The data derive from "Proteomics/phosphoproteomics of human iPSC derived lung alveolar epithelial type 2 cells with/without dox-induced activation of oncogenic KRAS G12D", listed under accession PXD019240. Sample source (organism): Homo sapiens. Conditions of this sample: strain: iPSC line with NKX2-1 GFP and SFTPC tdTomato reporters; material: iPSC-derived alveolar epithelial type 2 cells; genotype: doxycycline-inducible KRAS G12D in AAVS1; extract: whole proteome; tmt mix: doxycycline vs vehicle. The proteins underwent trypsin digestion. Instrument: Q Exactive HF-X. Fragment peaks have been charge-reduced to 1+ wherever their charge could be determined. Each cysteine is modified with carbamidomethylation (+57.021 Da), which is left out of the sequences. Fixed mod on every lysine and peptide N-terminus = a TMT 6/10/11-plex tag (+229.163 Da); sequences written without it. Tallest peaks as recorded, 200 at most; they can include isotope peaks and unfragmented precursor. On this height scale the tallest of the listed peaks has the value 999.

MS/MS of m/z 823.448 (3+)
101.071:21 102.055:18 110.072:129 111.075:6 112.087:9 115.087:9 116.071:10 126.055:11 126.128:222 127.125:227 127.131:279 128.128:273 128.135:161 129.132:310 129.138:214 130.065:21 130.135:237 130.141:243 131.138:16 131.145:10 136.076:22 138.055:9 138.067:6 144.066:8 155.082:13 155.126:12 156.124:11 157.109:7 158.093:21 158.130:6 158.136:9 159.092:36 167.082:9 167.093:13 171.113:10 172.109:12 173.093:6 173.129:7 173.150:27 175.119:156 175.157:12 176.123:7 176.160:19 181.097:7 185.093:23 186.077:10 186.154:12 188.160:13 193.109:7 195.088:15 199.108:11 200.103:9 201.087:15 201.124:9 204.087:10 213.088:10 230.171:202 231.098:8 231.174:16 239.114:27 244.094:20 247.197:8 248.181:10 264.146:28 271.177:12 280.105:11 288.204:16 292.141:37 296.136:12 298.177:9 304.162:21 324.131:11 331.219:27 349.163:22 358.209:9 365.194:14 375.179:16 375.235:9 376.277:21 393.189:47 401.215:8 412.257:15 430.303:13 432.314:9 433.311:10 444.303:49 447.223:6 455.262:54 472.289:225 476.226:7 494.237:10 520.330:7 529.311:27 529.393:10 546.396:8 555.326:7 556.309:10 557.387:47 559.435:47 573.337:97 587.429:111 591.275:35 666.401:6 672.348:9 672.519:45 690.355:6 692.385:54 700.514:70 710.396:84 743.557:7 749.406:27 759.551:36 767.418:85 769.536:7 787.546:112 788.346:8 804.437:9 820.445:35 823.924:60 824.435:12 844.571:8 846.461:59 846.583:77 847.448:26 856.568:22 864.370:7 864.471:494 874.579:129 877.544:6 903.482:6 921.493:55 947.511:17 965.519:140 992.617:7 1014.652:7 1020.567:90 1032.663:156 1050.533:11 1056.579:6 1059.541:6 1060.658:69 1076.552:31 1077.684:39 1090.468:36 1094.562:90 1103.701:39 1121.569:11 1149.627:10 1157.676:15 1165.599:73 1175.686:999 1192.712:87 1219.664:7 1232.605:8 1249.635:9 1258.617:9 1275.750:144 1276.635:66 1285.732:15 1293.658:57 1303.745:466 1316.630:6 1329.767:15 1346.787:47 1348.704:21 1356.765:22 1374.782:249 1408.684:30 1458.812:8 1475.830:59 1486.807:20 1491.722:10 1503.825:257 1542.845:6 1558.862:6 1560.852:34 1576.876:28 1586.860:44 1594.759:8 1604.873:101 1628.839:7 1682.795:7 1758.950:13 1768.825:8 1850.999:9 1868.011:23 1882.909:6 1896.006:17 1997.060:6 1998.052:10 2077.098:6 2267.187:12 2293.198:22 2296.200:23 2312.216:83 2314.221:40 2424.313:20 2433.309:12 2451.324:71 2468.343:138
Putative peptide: KLSSWDQAETPGHTPSLR
P(correct): 0.99
Alternative assignments: n/a
Modifications: only the fixed ones
Molecular formula: C103[13C]8H176N28[15N]2O33
Share of listed intensity explained: 83%
Protein: Splicing factor 3B subunit 1 (SF3B1, O75533)
Position in protein: 214-231
Species: Homo sapiens
Order taken from the database: none
Matched peaks:
y1+	175.119
y2+	288.204
y3+	375.235
y4+	472.289
y5+	573.337
y6+	710.396
y7+	767.418
y8+	864.471
y9+	965.519
y10+	1094.562
y11+	1165.599
y12+	1293.658
y13+	1408.684
y14+	1594.759
y16+	1768.825
b1+	587.429
b2+	700.514
b3+	787.546
b4+	874.579
b5+	1060.658
b6+	1175.686
b7+	1303.745
b8+	1374.782
b9+	1503.825
b10+	1604.873
b12+	1758.950
b13+	1896.006
b14+	1997.060
y1-H2O+	157.109
y1-NH3+	158.093
y2-NH3+	271.177
y3-NH3+	358.209
y4-NH3+	455.262
y5-H2O+	555.326
y5-NH3+	556.309
y6-H2O+	692.385
y7-H2O+	749.406
y8-H2O+	846.461
y8-NH3+	847.448
y9-H2O+	947.511
y10-H2O+	1076.552
y12-NH3+	1276.635
b3-H2O+	769.536
b4-H2O+	856.568
b6-H2O+	1157.676
b7-H2O+	1285.732
b8-H2O+	1356.765
b9-NH3+	1486.807
b10-H2O+	1586.860
b15-NH3+	2077.098
a1+	559.435
a2+	672.519
a3+	759.551
a4+	846.583
a5+	1032.663
a7+	1275.750
a8+	1346.787
a9+	1475.830
a10+	1576.876
a13+	1868.011
p+	2468.343
int PG	155.082
int PS-H2O	167.082
int GH-CO	167.093
int TP-CO	171.113
int QA-CO	172.109
int AE-CO	173.093
int LS-CO	173.129
int TP-H2O	181.097
int PS	185.093
int GH	195.088
int TP	199.108
int QA	200.103
int AE	201.087
int LS	201.124
int ET-H2O	213.088
int ET	231.098
int HT	239.114
int DQ	244.094
int PGH	292.141
int GHT	296.136
int PSL	298.177
int TPGH	393.189
Imm-Q	101.071
Imm-E	102.055
Imm-H	110.072
Imm-R-NH3	112.087
Imm-W	159.092
intact tag	230.171
reporter ion	126.128
reporter ion	127.125
reporter ion	127.131
reporter ion	128.128
reporter ion	128.135
reporter ion	129.132
reporter ion	129.138
reporter ion	130.135
reporter ion	130.141
reporter ion	131.138
reporter ion	131.145
Imm-H M+1	111.075
y1+ M+1	176.123
intact tag M+1	231.174
b14+ M+1	1998.052